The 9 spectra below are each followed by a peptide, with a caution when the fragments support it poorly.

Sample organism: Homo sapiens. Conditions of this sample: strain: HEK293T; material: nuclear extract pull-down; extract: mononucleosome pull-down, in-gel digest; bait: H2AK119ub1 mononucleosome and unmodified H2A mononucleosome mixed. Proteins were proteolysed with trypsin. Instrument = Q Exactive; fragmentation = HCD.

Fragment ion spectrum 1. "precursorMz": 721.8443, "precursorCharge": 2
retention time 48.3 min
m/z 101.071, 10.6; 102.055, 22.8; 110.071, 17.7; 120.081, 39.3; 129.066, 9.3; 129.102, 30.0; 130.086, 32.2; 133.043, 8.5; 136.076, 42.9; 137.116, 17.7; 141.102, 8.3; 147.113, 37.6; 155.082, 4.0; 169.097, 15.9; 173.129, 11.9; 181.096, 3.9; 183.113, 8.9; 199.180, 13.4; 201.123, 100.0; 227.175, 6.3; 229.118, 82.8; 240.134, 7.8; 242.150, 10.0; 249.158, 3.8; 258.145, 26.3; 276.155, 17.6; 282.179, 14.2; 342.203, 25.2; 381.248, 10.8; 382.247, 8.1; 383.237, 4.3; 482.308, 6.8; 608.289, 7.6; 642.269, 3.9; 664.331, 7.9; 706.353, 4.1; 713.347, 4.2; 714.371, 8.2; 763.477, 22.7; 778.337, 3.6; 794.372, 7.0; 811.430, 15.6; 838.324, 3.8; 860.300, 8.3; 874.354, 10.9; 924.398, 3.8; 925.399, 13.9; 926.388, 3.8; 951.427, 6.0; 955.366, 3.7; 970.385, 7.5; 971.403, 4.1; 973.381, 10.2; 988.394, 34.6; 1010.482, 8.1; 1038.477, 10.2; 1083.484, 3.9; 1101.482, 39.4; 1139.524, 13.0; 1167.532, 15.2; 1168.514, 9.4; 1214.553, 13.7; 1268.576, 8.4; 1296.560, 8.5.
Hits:
#1 DLLLNTMSQEEK plus a sodium ion in place of a proton (+21.982 Da), site not determined (0.90)
Precursor neutral mass: 1441.674 Da
Peak identities:
m/z 101.071, 10.6 "imm. Q"; 102.055, 22.8 "imm. E"; 110.071, 17.7 "?"; 120.081, 39.3 "?"; 129.066, 9.3 "?"; 129.102, 30.0 "y1-H2O+"; 130.086, 32.2 "y1-NH3+"; 133.043, 8.5 "?"; 136.076, 42.9 "?"; 137.116, 17.7 "?"; 141.102, 8.3 "?"; 147.113, 37.6 "y1+"; 155.082, 4.0 "?"; 169.097, 15.9 "?"; 173.129, 11.9 "?"; 181.096, 3.9 "?"; 183.113, 8.9 "?"; 199.180, 13.4 "int. LL-CO"; 201.123, 100.0 "a2+"; 227.175, 6.3 "int. LL"; 229.118, 82.8 "b2+"; 240.134, 7.8 "?"; 242.150, 10.0 "?"; 249.158, 3.8 "?"; 258.145, 26.3 "y2-H2O+"; 276.155, 17.6 "y2+"; 282.179, 14.2 "?"; 342.203, 25.2 "b3+"; 381.248, 10.8 "?"; 382.247, 8.1 "?"; 383.237, 4.3 "?"; 482.308, 6.8 "?"; 608.289, 7.6 "?"; 642.269, 3.9 "y5+"; 664.331, 7.9 "y11++"; 706.353, 4.1 "?"; 713.347, 4.2 "?"; 714.371, 8.2 "?"; 763.477, 22.7 "?"; 778.337, 3.6 "?"; 794.372, 7.0 "?"; 811.430, 15.6 "?"; 838.324, 3.8 "?"; 860.300, 8.3 "?"; 874.354, 10.9 "y7+"; 924.398, 3.8 "?"; 925.399, 13.9 "?"; 926.388, 3.8 "?"; 951.427, 6.0 "?"; 955.366, 3.7 "?"; 970.385, 7.5 "y8-H2O+"; 971.403, 4.1 "?"; 973.381, 10.2 "?"; 988.394, 34.6 "y8+"; 1010.482, 8.1 "?"; 1038.477, 10.2 "?"; 1083.484, 3.9 "y9-H2O+"; 1101.482, 39.4 "y9+"; 1139.524, 13.0 "?"; 1167.532, 15.2 "b10+"; 1168.514, 9.4 "?"; 1214.553, 13.7 "y10+"; 1268.576, 8.4 "a11+"; 1296.560, 8.5 "b11+".

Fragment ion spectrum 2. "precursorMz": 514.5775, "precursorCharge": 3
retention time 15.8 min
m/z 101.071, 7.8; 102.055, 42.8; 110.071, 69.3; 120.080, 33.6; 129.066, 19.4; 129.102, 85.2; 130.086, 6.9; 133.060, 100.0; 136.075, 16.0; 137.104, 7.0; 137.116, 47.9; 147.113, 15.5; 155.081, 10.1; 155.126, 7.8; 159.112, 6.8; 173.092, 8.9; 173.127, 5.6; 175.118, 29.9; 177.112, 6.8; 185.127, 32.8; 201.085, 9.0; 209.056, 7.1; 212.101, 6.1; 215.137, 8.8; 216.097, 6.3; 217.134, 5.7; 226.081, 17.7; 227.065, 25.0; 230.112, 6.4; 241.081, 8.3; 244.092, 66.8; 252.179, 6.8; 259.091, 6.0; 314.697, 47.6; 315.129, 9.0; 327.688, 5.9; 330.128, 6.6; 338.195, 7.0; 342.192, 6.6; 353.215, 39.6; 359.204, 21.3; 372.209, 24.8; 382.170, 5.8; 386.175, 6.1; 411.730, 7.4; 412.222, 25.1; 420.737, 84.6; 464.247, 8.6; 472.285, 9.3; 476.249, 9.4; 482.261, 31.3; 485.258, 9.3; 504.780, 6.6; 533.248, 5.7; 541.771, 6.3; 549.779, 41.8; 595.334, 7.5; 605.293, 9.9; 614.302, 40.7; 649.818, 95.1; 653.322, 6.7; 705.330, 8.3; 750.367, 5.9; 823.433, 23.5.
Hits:
#1 DQAEEEPN(deam)RIPSR (0.99)
Share of listed intensity explained: 51%
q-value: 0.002
Precursor neutral mass: 1540.711 Da
Order taken from the database: D1-Q2, P11-S12
Peak identities:
m/z 101.071, 7.8 "imm. Q"; 102.055, 42.8 "imm. E"; 110.071, 69.3 "?"; 120.080, 33.6 "?"; 129.066, 19.4 "?"; 129.102, 85.2 "?"; 130.086, 6.9 "?"; 133.060, 100.0 "?"; 136.075, 16.0 "?"; 137.104, 7.0 "?"; 137.116, 47.9 "?"; 147.113, 15.5 "?"; 155.081, 10.1 "?"; 155.126, 7.8 "?"; 159.112, 6.8 "?"; 173.092, 8.9 "int. AE-CO"; 173.127, 5.6 "?"; 175.118, 29.9 "y1+"; 177.112, 6.8 "?"; 185.127, 32.8 "?"; 201.085, 9.0 "int. AE"; 209.056, 7.1 "?"; 212.101, 6.1 "?"; 215.137, 8.8 "?"; 216.097, 6.3 "a2+"; 217.134, 5.7 "?"; 226.081, 17.7 "b2-H2O+"; 227.065, 25.0 "b2-NH3+"; 230.112, 6.4 "?"; 241.081, 8.3 "int. EE-H2O"; 244.092, 66.8 "b2+"; 252.179, 6.8 "?"; 259.091, 6.0 "int. EE"; 314.697, 47.6 "y5++"; 315.129, 9.0 "b3+"; 327.688, 5.9 "?"; 330.128, 6.6 "int. AEE"; 338.195, 7.0 "?"; 342.192, 6.6 "?"; 353.215, 39.6 "?"; 359.204, 21.3 "y3+"; 372.209, 24.8 "y6++"; 382.170, 5.8 "?"; 386.175, 6.1 "?"; 411.730, 7.4 "y7-H2O++"; 412.222, 25.1 "y7-NH3++"; 420.737, 84.6 "y7++"; 464.247, 8.6 "?"; 472.285, 9.3 "y4+"; 476.249, 9.4 "y8-H2O++"; 482.261, 31.3 "?"; 485.258, 9.3 "y8++"; 504.780, 6.6 "?"; 533.248, 5.7 "?"; 541.771, 6.3 "?"; 549.779, 41.8 "y9++"; 595.334, 7.5 "?"; 605.293, 9.9 "y10-H2O++"; 614.302, 40.7 "y10++"; 649.818, 95.1 "y11++"; 653.322, 6.7 "?"; 705.330, 8.3 "y12-NH3++"; 750.367, 5.9 "?"; 823.433, 23.5 "y7-NH3+".

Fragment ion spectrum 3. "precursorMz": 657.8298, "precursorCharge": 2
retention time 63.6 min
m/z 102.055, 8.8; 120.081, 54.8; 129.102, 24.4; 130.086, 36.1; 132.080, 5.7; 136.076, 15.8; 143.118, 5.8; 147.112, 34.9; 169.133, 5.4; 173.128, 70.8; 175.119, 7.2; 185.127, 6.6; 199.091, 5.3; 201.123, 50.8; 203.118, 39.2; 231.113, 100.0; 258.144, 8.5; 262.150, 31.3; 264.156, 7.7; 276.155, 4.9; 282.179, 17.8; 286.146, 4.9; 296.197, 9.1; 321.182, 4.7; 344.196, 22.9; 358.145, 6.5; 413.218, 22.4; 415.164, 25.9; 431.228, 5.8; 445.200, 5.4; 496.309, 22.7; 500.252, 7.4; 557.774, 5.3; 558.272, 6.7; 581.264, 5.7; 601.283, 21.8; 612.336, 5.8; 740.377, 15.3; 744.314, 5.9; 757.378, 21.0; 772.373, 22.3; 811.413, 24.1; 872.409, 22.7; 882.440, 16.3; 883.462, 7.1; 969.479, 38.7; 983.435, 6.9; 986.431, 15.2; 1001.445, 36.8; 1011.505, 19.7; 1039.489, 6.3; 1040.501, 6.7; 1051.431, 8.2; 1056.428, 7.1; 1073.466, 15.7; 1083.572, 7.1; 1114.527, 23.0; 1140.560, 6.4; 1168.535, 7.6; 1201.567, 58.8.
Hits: no peptide assigned
Precursor neutral mass: 1313.645 Da

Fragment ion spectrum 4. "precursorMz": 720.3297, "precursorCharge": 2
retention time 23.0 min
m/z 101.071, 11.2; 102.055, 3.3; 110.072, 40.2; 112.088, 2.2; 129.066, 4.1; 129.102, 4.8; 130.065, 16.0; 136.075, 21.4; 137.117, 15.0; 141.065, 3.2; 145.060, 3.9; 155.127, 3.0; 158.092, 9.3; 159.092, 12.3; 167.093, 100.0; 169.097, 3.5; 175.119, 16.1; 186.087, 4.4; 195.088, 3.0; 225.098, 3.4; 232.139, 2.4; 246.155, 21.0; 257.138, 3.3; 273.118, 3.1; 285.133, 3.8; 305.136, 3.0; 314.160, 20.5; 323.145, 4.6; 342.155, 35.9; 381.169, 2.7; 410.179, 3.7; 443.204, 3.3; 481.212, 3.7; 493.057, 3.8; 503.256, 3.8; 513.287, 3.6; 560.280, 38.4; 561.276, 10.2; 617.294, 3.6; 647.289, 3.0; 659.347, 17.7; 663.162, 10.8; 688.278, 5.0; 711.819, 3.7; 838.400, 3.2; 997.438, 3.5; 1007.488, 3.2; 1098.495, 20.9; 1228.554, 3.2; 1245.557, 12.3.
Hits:
#1 H(cam)FTC(cam)LTYNNGR (0.60)
#2 (cam)-HFTC(cam)LTYNNGR (0.30)
Precursor neutral mass: 1438.645 Da
Peak identities, taking the likeliest candidate:
m/z 101.071, 11.2 "?"; 102.055, 3.3 "?"; 110.072, 40.2 "imm. H"; 112.088, 2.2 "imm. R-NH3"; 129.066, 4.1 "?"; 129.102, 4.8 "?"; 130.065, 16.0 "?"; 136.075, 21.4 "imm. Y"; 137.117, 15.0 "?"; 141.065, 3.2 "?"; 145.060, 3.9 "?"; 155.127, 3.0 "?"; 158.092, 9.3 "y1-NH3+"; 159.092, 12.3 "?"; 167.093, 100.0 "a1+"; 169.097, 3.5 "?"; 175.119, 16.1 "y1+"; 186.087, 4.4 "?"; 195.088, 3.0 "?"; 225.098, 3.4 "?"; 232.139, 2.4 "y2+"; 246.155, 21.0 "?"; 257.138, 3.3 "?"; 273.118, 3.1 "?"; 285.133, 3.8 "?"; 305.136, 3.0 "?"; 314.160, 20.5 "a2+"; 323.145, 4.6 "?"; 342.155, 35.9 "b2+"; 381.169, 2.7 "?"; 410.179, 3.7 "?"; 443.204, 3.3 "b3+"; 481.212, 3.7 "?"; 493.057, 3.8 "?"; 503.256, 3.8 "?"; 513.287, 3.6 "?"; 560.280, 38.4 "?"; 561.276, 10.2 "?"; 617.294, 3.6 "?"; 647.289, 3.0 "?"; 659.347, 17.7 "?"; 663.162, 10.8 "?"; 688.278, 5.0 "?"; 711.819, 3.7 "parent-NH3++"; 838.400, 3.2 "?"; 997.438, 3.5 "y8+"; 1007.488, 3.2 "?"; 1098.495, 20.9 "y9+"; 1228.554, 3.2 "y10-NH3+"; 1245.557, 12.3 "y10+".

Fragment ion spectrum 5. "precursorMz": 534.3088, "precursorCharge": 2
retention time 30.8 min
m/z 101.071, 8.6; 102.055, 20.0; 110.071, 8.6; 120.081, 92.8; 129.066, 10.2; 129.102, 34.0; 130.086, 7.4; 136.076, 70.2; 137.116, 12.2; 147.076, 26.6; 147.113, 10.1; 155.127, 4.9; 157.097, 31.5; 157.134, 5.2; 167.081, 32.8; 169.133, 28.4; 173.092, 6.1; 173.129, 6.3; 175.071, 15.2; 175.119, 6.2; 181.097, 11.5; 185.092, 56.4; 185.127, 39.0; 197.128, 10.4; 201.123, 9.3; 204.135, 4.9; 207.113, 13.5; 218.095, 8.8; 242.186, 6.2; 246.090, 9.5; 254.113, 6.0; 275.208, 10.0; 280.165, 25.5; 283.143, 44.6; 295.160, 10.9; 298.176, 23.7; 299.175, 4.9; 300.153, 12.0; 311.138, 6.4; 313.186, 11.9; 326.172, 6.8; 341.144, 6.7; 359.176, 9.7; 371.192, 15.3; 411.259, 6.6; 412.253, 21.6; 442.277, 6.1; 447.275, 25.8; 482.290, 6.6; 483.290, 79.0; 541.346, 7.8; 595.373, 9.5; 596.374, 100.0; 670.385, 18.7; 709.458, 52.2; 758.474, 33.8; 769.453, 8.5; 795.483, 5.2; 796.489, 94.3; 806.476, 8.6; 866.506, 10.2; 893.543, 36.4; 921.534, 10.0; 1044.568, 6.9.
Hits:
#1 SSPSILAVQR(+10) (0.99)
Share of listed intensity explained: 43%
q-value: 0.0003
Precursor neutral mass: 1066.603 Da
Order taken from the database: none
Peak identities:
m/z 101.071, 8.6 "imm. Q"; 102.055, 20.0 "?"; 110.071, 8.6 "?"; 120.081, 92.8 "?"; 129.066, 10.2 "?"; 129.102, 34.0 "?"; 130.086, 7.4 "?"; 136.076, 70.2 "?"; 137.116, 12.2 "?"; 147.076, 26.6 "a2+"; 147.113, 10.1 "?"; 155.127, 4.9 "?"; 157.097, 31.5 "?"; 157.134, 5.2 "?"; 167.081, 32.8 "?"; 169.133, 28.4 "?"; 173.092, 6.1 "?"; 173.129, 6.3 "?"; 175.071, 15.2 "b2+"; 175.119, 6.2 "?"; 181.097, 11.5 "?"; 185.092, 56.4 "?"; 185.127, 39.0 "y1+"; 197.128, 10.4 "?"; 201.123, 9.3 "?"; 204.135, 4.9 "?"; 207.113, 13.5 "?"; 218.095, 8.8 "?"; 242.186, 6.2 "?"; 246.090, 9.5 "?"; 254.113, 6.0 "b3-H2O+"; 275.208, 10.0 "?"; 280.165, 25.5 "int. PSI-H2O"; 283.143, 44.6 "?"; 295.160, 10.9 "?"; 298.176, 23.7 "int. PSI"; 299.175, 4.9 "?"; 300.153, 12.0 "?"; 311.138, 6.4 "?"; 313.186, 11.9 "y2+"; 326.172, 6.8 "?"; 341.144, 6.7 "b4-H2O+"; 359.176, 9.7 "?"; 371.192, 15.3 "?"; 411.259, 6.6 "int. PSIL"; 412.253, 21.6 "y3+"; 442.277, 6.1 "?"; 447.275, 25.8 "y8++"; 482.290, 6.6 "?"; 483.290, 79.0 "y4+"; 541.346, 7.8 "?"; 595.373, 9.5 "?"; 596.374, 100.0 "y5+"; 670.385, 18.7 "?"; 709.458, 52.2 "y6+"; 758.474, 33.8 "?"; 769.453, 8.5 "?"; 795.483, 5.2 "?"; 796.489, 94.3 "y7+"; 806.476, 8.6 "?"; 866.506, 10.2 "?"; 893.543, 36.4 "y8+"; 921.534, 10.0 "?"; 1044.568, 6.9 "?".

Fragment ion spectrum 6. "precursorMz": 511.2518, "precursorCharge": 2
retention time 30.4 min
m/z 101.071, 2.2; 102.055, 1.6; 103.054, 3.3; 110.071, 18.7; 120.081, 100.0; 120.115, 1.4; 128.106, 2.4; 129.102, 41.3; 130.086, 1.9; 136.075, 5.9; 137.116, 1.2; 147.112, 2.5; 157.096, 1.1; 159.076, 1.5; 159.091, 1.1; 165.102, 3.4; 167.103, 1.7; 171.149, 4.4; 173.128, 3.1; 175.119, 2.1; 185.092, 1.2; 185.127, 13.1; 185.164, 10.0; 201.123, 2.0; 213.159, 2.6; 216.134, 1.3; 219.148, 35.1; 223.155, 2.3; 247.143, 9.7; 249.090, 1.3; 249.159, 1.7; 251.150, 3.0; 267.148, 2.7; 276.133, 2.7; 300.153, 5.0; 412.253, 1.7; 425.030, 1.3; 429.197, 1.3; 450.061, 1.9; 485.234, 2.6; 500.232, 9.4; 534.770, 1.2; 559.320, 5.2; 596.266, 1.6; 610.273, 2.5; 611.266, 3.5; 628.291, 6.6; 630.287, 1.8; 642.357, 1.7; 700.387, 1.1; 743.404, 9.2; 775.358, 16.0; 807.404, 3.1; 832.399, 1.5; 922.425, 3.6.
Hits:
#1 VFFQAEDR(+10) (0.99)
Share of listed intensity explained: 57%
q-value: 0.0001
Precursor neutral mass: 1020.489 Da
Order taken from the database: none
Peak identities:
m/z 101.071, 2.2 "imm. Q"; 102.055, 1.6 "imm. E"; 103.054, 3.3 "?"; 110.071, 18.7 "?"; 120.081, 100.0 "imm. F"; 120.115, 1.4 "?"; 128.106, 2.4 "?"; 129.102, 41.3 "?"; 130.086, 1.9 "?"; 136.075, 5.9 "?"; 137.116, 1.2 "?"; 147.112, 2.5 "?"; 157.096, 1.1 "?"; 159.076, 1.5 "?"; 159.091, 1.1 "?"; 165.102, 3.4 "?"; 167.103, 1.7 "?"; 171.149, 4.4 "?"; 173.128, 3.1 "?"; 175.119, 2.1 "?"; 185.092, 1.2 "?"; 185.127, 13.1 "y1+"; 185.164, 10.0 "?"; 201.123, 2.0 "?"; 213.159, 2.6 "?"; 216.134, 1.3 "?"; 219.148, 35.1 "a2+"; 223.155, 2.3 "?"; 247.143, 9.7 "b2+"; 249.090, 1.3 "?"; 249.159, 1.7 "?"; 251.150, 3.0 "?"; 267.148, 2.7 "?"; 276.133, 2.7 "int. FQ"; 300.153, 5.0 "y2+"; 412.253, 1.7 "?"; 425.030, 1.3 "?"; 429.197, 1.3 "y3+"; 450.061, 1.9 "?"; 485.234, 2.6 "?"; 500.232, 9.4 "y4+"; 534.770, 1.2 "?"; 559.320, 5.2 "?"; 596.266, 1.6 "?"; 610.273, 2.5 "?"; 611.266, 3.5 "y5-NH3+"; 628.291, 6.6 "y5+"; 630.287, 1.8 "?"; 642.357, 1.7 "?"; 700.387, 1.1 "?"; 743.404, 9.2 "?"; 775.358, 16.0 "y6+"; 807.404, 3.1 "?"; 832.399, 1.5 "?"; 922.425, 3.6 "y7+".

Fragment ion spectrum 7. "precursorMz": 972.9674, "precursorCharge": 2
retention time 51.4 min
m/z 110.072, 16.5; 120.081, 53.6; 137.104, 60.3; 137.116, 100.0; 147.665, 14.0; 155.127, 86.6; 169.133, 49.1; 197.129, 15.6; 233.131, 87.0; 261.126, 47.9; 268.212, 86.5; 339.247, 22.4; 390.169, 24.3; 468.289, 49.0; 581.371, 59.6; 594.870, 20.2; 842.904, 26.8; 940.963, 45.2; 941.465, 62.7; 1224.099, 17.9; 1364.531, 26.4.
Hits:
#1 M(ox)IEENSHC(cam)TFVIEALK(+8) (0.90)
Share of listed intensity explained: 81%
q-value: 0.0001
Precursor neutral mass: 1943.920 Da
Order taken from the database: M1-I2, E4-V11
Peak identities:
m/z 110.072, 16.5 "imm. H"; 120.081, 53.6 "imm. F"; 137.104, 60.3 "?"; 137.116, 100.0 "y1-H2O+"; 147.665, 14.0 "?"; 155.127, 86.6 "y1+"; 169.133, 49.1 "?"; 197.129, 15.6 "b2-CH4SO+"; 233.131, 87.0 "a2+"; 261.126, 47.9 "b2+"; 268.212, 86.5 "y2+"; 339.247, 22.4 "y3+"; 390.169, 24.3 "b3+"; 468.289, 49.0 "y4+"; 581.371, 59.6 "y5+"; 594.870, 20.2 "?"; 842.904, 26.8 "y14++"; 940.963, 45.2 "parent-CH4SO++"; 941.465, 62.7 "parent-CH4SO++ M+1"; 1224.099, 17.9 "?"; 1364.531, 26.4 "?".

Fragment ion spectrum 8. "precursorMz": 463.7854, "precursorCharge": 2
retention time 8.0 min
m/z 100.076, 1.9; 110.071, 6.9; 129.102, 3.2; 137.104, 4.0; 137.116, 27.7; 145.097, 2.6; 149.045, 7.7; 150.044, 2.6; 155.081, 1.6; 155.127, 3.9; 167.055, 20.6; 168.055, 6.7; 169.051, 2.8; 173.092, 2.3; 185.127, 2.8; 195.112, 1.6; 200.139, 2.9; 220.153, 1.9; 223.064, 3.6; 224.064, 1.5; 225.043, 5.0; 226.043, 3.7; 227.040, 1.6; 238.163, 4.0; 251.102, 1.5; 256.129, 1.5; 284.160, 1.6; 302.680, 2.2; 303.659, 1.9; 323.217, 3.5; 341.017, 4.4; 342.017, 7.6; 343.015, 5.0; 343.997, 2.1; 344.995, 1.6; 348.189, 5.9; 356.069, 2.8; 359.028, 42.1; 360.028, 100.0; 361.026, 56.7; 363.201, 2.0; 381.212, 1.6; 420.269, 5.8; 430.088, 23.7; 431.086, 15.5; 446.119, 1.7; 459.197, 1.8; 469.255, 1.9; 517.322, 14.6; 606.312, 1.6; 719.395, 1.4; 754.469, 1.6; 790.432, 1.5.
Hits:
#1 ATTK(+8)PPPAK(+8) (0.75)
#2 none of these (0.25)
Precursor neutral mass: 925.556 Da
Peak identities:
m/z 100.076, 1.9 "?"; 110.071, 6.9 "?"; 129.102, 3.2 "?"; 137.104, 4.0 "?"; 137.116, 27.7 "y1-H2O+"; 145.097, 2.6 "a2+"; 149.045, 7.7 "?"; 150.044, 2.6 "?"; 155.081, 1.6 "b2-H2O+"; 155.127, 3.9 "y1+"; 167.055, 20.6 "?"; 168.055, 6.7 "?"; 169.051, 2.8 "?"; 173.092, 2.3 "b2+"; 185.127, 2.8 "?"; 195.112, 1.6 "?"; 200.139, 2.9 "?"; 220.153, 1.9 "?"; 223.064, 3.6 "?"; 224.064, 1.5 "?"; 225.043, 5.0 "?"; 226.043, 3.7 "?"; 227.040, 1.6 "?"; 238.163, 4.0 "?"; 251.102, 1.5 "?"; 256.129, 1.5 "b3-H2O+"; 284.160, 1.6 "?"; 302.680, 2.2 "b6++"; 303.659, 1.9 "?"; 323.217, 3.5 "y3+"; 341.017, 4.4 "?"; 342.017, 7.6 "?"; 343.015, 5.0 "?"; 343.997, 2.1 "?"; 344.995, 1.6 "?"; 348.189, 5.9 "?"; 356.069, 2.8 "?"; 359.028, 42.1 "?"; 360.028, 100.0 "?"; 361.026, 56.7 "?"; 363.201, 2.0 "?"; 381.212, 1.6 "?"; 420.269, 5.8 "y4+"; 430.088, 23.7 "?"; 431.086, 15.5 "?"; 446.119, 1.7 "?"; 459.197, 1.8 "?"; 469.255, 1.9 "?"; 517.322, 14.6 "y5+"; 606.312, 1.6 "?"; 719.395, 1.4 "?"; 754.469, 1.6 "?"; 790.432, 1.5 "?".

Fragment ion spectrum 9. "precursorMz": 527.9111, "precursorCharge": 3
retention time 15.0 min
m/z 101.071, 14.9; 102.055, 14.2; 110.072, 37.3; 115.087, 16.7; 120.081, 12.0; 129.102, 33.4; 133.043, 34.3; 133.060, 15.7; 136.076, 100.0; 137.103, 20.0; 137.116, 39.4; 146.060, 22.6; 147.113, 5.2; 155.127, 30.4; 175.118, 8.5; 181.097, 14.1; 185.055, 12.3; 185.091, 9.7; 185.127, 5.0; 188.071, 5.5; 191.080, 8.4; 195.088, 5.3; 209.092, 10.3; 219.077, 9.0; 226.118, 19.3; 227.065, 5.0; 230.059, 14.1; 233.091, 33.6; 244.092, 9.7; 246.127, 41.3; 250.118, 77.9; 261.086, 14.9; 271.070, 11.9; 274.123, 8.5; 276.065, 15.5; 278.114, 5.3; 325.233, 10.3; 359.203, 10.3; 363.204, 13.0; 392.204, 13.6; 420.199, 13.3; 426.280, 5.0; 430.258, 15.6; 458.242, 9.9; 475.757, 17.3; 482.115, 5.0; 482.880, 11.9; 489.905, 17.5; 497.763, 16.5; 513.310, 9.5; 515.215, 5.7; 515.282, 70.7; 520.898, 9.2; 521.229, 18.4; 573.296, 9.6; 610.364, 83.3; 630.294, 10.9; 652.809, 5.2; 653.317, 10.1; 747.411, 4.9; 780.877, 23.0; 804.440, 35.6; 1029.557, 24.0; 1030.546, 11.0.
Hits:
#1 NYC(cam)DPQGHPSTGLK(+8) (0.99)
Share of listed intensity explained: 55%
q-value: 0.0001
Precursor neutral mass: 1580.711 Da
Order taken from the database: N1-Y2, C3-D4, P5-Q6, G12-L13
Peak identities:
m/z 101.071, 14.9 "imm. Q"; 102.055, 14.2 "?"; 110.072, 37.3 "imm. H"; 115.087, 16.7 "?"; 120.081, 12.0 "?"; 129.102, 33.4 "?"; 133.043, 34.3 "imm. C(cam)"; 133.060, 15.7 "?"; 136.076, 100.0 "imm. Y"; 137.103, 20.0 "?"; 137.116, 39.4 "y1-H2O+"; 146.060, 22.6 "?"; 147.113, 5.2 "?"; 155.127, 30.4 "y1+"; 175.118, 8.5 "?"; 181.097, 14.1 "?"; 185.055, 12.3 "?"; 185.091, 9.7 "int. PS"; 185.127, 5.0 "?"; 188.071, 5.5 "?"; 191.080, 8.4 "?"; 195.088, 5.3 "int. GH"; 209.092, 10.3 "?"; 219.077, 9.0 "?"; 226.118, 19.3 "int. PQ"; 227.065, 5.0 "?"; 230.059, 14.1 "?"; 233.091, 33.6 "?"; 244.092, 9.7 "?"; 246.127, 41.3 "?"; 250.118, 77.9 "a2+"; 261.086, 14.9 "b2-NH3+"; 271.070, 11.9 "?"; 274.123, 8.5 "?"; 276.065, 15.5 "int. C(cam)D"; 278.114, 5.3 "b2+"; 325.233, 10.3 "y3+"; 359.203, 10.3 "?"; 363.204, 13.0 "?"; 392.204, 13.6 "?"; 420.199, 13.3 "int. PQGH"; 426.280, 5.0 "y4+"; 430.258, 15.6 "?"; 458.242, 9.9 "y9-NH3++"; 475.757, 17.3 "?"; 482.115, 5.0 "?"; 482.880, 11.9 "?"; 489.905, 17.5 "?"; 497.763, 16.5 "?"; 513.310, 9.5 "y5+"; 515.215, 5.7 "?"; 515.282, 70.7 "y10++"; 520.898, 9.2 "?"; 521.229, 18.4 "?"; 573.296, 9.6 "?"; 610.364, 83.3 "y6+"; 630.294, 10.9 "?"; 652.809, 5.2 "y12++"; 653.317, 10.1 "?"; 747.411, 4.9 "y7+"; 780.877, 23.0 "?"; 804.440, 35.6 "y8+"; 1029.557, 24.0 "y10+"; 1030.546, 11.0 "?".